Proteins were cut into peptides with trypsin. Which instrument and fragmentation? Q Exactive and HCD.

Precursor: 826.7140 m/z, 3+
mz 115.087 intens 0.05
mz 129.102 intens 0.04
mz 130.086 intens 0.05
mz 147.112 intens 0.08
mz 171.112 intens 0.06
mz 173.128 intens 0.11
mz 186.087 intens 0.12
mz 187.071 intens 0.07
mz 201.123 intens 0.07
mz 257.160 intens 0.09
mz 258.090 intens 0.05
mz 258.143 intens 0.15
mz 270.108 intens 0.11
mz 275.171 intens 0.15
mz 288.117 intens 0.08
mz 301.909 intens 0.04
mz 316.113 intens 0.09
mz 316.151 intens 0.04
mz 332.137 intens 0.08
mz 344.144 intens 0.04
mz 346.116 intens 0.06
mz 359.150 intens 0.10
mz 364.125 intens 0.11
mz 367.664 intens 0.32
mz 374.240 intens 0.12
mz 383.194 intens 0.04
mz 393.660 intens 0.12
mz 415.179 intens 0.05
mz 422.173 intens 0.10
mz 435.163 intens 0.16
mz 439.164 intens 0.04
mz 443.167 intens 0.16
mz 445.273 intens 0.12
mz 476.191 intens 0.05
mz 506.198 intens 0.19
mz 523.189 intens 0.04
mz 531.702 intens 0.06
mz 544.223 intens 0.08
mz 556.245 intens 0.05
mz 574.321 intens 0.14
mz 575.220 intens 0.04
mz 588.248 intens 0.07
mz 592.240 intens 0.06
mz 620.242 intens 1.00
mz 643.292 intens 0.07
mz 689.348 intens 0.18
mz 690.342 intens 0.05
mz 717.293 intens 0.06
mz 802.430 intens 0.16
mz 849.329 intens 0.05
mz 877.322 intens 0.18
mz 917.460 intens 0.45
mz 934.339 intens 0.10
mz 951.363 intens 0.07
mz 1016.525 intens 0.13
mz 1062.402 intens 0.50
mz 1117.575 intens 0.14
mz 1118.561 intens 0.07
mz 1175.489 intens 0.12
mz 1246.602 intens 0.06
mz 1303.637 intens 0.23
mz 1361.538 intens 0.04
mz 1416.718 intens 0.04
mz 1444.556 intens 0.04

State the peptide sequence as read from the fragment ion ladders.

Neutral mass 2477.120 Da (precursor m/z 826.7140, 3+).

y ladder as read from the C-terminus, with water plus a proton (19.018) as the base:
y1 147.112: +128.094 = K
y2 275.171: +128.059 = Q
y3 374.240: +99.069 = V
y4 445.273: +71.033 = A
y5 574.321: +129.048 = E
y6 689.348: +115.027 = D
y7 802.430: +113.082 = L/I
y8 917.460: +115.030 = D
y9 1016.525: +99.065 = V
y10 1117.575: +101.050 = T
y11 1246.602: +129.027 = E
y12 1303.637: +57.035 = G
y13 1416.718: +113.081 = L/I
End of the y ladder to MH+: 1061.41 = unidentified residues

b ions, from the N-terminus, starting at a proton (1.007):
b(n) 364.125: +363.118 = unidentified residues
b(n) 435.163: +71.038 = A
b(n) 506.198: +71.035 = A
b(n) 620.242: +114.044 = N
b(n) 717.293: +97.051 = P
b(n) 877.322: +160.029 = C(+57.02)
b(n) 934.339: +57.017 = G
b(n) 1062.402: +128.063 = Q
b(n) 1175.489: +113.087 = L/I
b(n) 1361.538: +186.049 = a mass that would fit A + D, or E + G

What the steps support is {363.118}AANPC(+57.02)GQLGETVDLDEAVQK; they leave the rest open. L is written for L/I.

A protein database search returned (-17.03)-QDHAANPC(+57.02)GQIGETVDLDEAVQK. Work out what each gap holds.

363.118 = (-17.03)-QDH (calculated 363.118)
Calculated mass 2477.113 Da; observed 2477.120 Da.

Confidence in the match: secure, 99%
Peak assignments:
129.102 → y_1-H2O
130.086 → y_1-NH3
147.112 → y_1
171.112 → internal IG
173.128 → internal TV-CO
186.087 → internal AN
187.071 → internal GE
201.123 → internal TV
257.160 → y_2-H2O
258.090 → internal PC(+57.02)
258.143 → y_2-NH3
270.108 → internal GET-H2O
275.171 → y_2
288.117 → internal GET
316.113 → internal DEA
316.151 → internal TVD
344.144 → internal DLD
346.116 → b_3-H2O
359.150 → b_7++
364.125 → b_3
374.240 → y_3
415.179 → internal DEAV
435.163 → b_4
439.164 → b_8++
443.167 → internal ANPC(+57.02)
445.273 → y_4
506.198 → b_5
523.189 → b_10-NH3++
531.702 → b_10++
574.321 → y_5
588.248 → b_11++
620.242 → b_6
689.348 → y_6
717.293 → b_7
802.430 → y_7
849.329 → a_8
877.322 → b_8
917.460 → y_8
934.339 → b_9
1016.525 → y_9
1062.402 → b_10
1117.575 → y_10
1175.489 → b_11
1246.602 → y_11
1303.637 → y_12
1361.538 → b_13
1416.718 → y_13